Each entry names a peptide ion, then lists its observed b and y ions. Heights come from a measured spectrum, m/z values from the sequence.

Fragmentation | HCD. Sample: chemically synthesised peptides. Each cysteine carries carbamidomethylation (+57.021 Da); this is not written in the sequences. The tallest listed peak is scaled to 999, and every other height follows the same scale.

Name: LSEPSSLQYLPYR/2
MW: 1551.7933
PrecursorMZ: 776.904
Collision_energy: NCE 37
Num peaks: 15
175.12 270 y1
201.12 170 b2
330.17 20 b3
338.18 50 y2
435.24 999 y3
548.32 380 y4
612.32 70 y10²⁺
711.38 589 y5
839.44 569 y6
952.53 260 y7
1039.56 360 y8
1126.59 450 y9
1223.64 889 y10
1352.68 50 y11
1439.72 60 y12

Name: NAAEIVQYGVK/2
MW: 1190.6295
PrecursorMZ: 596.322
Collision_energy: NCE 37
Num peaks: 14
147.11 240 y1
186.09 999 b2
246.18 80 y2
257.12 430 b3
303.20 360 y3
386.17 180 b4
466.27 789 y4
499.25 30 b5
594.32 360 y5
693.39 679 y6
806.48 350 y7
935.52 280 y8
1006.56 310 y9
1077.59 20 y10

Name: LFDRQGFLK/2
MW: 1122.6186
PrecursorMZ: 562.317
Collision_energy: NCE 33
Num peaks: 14
147.11 889 y1
260.20 290 y2
261.16 50 b2
374.73 90 y6²⁺
376.19 30 b3
505.77 270 y8²⁺
532.29 60 b4
660.35 50 b5
717.37 250 b6
748.45 90 y6
863.47 360 y7
864.44 999 b7
977.52 539 b8
1010.54 260 y8

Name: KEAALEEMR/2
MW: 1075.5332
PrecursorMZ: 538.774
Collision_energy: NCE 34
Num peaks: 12
175.12 298 y1
258.14 105 b2
306.16 368 y2
329.18 70 b3
400.22 35 b4
435.20 123 y3
513.30 35 b5
564.24 193 y4
677.33 245 y5
748.37 316 y6
819.40 999 y7
948.45 736 y8

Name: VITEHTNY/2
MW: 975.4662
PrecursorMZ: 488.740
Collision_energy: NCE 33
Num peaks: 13
182.08 270 y1
213.16 430 b2
296.12 30 y2
314.21 20 b3
332.14 40 y5²⁺
397.17 70 y3
443.25 10 b4
534.23 639 y4
580.31 50 b5
681.36 40 b6
764.32 999 y6
795.40 50 b7
877.41 210 y7

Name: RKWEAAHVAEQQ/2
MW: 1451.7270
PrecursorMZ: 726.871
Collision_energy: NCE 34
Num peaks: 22
147.08 250 y1
275.14 150 y2
285.20 30 b2
404.18 20 y3
440.23 999 b7²⁺
471.28 30 b3
475.21 40 y4
489.77 609 b8²⁺
525.29 450 b9²⁺
574.28 20 y5
589.81 420 b10²⁺
600.33 100 b4
653.84 240 b11²⁺
671.36 70 b5
711.34 50 y6
742.40 180 b6
782.38 20 y7
879.46 310 b7
978.53 180 b8
1049.56 120 b9
1178.61 180 b10
1306.67 30 b11

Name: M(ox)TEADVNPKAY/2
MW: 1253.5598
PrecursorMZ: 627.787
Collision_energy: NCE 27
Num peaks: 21
182.08 160 y1
249.09 719 b2
253.12 170 y2
378.13 260 b3
381.21 160 y3
449.17 100 b4
478.27 999 y4
501.73 20 b9²⁺
537.25 120 b10²⁺
564.20 180 b5
592.31 370 y5
663.27 110 b6
691.38 230 y6
777.31 160 b7
806.40 340 y7
874.36 20 b8
877.44 579 y8
1002.46 20 b9
1006.48 529 y9
1073.49 30 b10
1107.53 170 y10

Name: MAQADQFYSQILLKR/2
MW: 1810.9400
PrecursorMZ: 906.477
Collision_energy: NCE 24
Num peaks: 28
175.12 440 y1
203.08 80 b2
303.21 390 y2
331.14 420 b3
402.18 300 b4
416.30 430 y3
517.21 500 b5
529.38 360 y4
642.47 170 y5
645.27 230 b6
648.38 290 y10²⁺
705.89 140 y11²⁺
741.41 400 y12²⁺
770.52 150 y6
792.33 310 b7
805.44 999 y13²⁺
840.96 390 y14²⁺
857.56 629 y7
955.40 160 b8
1020.62 709 y8
1167.69 500 y9
1170.49 30 b10
1283.57 140 b11
1295.75 420 y10
1396.66 90 b12
1410.77 300 y11
1481.81 220 y12
1509.74 90 b13

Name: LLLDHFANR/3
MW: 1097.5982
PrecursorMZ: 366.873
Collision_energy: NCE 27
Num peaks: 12
175.12 80 y1
227.18 140 b2
289.16 60 y2
322.67 999 y5²⁺
360.20 380 y3
380.18 529 y6²⁺
436.72 759 y7²⁺
493.26 539 y8²⁺
507.27 789 y4
644.33 290 y5
759.35 330 y6
872.44 30 y7